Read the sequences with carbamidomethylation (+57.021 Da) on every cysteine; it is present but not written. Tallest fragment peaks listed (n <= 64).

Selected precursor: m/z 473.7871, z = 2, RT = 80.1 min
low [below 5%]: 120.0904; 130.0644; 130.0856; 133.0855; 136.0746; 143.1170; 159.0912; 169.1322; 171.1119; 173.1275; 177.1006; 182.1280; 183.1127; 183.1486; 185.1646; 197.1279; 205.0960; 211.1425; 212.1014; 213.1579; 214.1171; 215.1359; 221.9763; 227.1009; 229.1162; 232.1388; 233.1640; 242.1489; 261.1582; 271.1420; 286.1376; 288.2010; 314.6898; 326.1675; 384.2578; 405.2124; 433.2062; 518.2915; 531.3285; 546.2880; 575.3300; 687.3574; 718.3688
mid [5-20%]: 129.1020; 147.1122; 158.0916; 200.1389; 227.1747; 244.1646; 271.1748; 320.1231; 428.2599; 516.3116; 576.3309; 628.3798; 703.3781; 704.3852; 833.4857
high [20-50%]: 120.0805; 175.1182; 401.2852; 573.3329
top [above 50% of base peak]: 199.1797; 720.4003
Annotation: 175.1182: y1, 288.2010: y2, 401.2852: y3, 516.3116: y4, 573.3329: y5, 720.4003: y6, 833.4857: y7, 227.1747: b2, 546.2880: b5, 158.0916: y1-NH3, 271.1748: y2-NH3, 384.2578: y3-NH3, 703.3781: y6-NH3, 199.1797: a2, 518.2915: a5, 177.1006: FG-CO internal, 205.0960: FG internal, 229.1162: DL internal, 233.1640: LF-CO internal, 261.1582: LF internal, 286.1376: GDL internal, 320.1231: FGD internal, 433.2062: LFGD internal, 120.0805: imm F
Top candidate: LLFGDLLR - 99%
PTMs: none
Elemental formula: C45H75N11O11
Monoisotopic mass: 945.5648 Da
Precursor error: -5.4 ppm
Matched intensity: 72%
Cleavages seen: 7 of 7
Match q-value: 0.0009
Protein match: Cytoplasmic dynein 2 heavy chain 1 (Dync2h1, Q45VK7)
Position in protein: 1228-1235
Taxon: Mus musculus
Stretches of unproven order: none

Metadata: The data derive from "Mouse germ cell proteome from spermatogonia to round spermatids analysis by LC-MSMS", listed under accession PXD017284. Taxonomy: Mus musculus. Sample conditions: material: male germ cells; fraction: fraction 5. Protein cleavage by trypsin. Instrument and fragmentation method: Q Exactive HF, HCD.